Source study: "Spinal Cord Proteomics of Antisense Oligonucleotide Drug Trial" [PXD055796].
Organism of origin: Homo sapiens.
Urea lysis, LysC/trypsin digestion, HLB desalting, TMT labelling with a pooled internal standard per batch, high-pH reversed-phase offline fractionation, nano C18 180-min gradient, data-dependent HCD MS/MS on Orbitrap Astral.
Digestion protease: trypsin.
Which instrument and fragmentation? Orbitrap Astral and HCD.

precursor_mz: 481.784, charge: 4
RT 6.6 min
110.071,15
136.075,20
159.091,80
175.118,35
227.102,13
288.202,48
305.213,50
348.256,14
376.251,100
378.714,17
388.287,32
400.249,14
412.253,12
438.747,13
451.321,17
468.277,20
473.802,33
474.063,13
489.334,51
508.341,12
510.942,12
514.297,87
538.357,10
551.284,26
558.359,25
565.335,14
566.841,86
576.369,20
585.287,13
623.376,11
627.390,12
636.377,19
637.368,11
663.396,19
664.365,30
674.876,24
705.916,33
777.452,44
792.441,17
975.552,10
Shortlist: {"(+304.21)-ALSSEWK(+304.21)PEIR": 0.99}
Modified residues: a TMTpro tag on the N-terminus and a TMTpro tag on K7 | Chemical formula: C75[13C]14H144N18[15N]4O24 | Theoretical neutral mass: 1923.1075 Da | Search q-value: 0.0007 | Protein's organism: Homo sapiens
Interpreted peaks:
ion	m/z
y1	175.118
y2	288.202
y4	514.297
y5^2	473.802
y6^2	566.841
y8^2	674.876
b1	376.251
b2	489.334
b3	576.369
b4	663.396
b5	792.441
b7^2	705.916
b3-H2O	558.359
a1	348.256
int PE	227.102
imm W	159.091
whole tag	305.213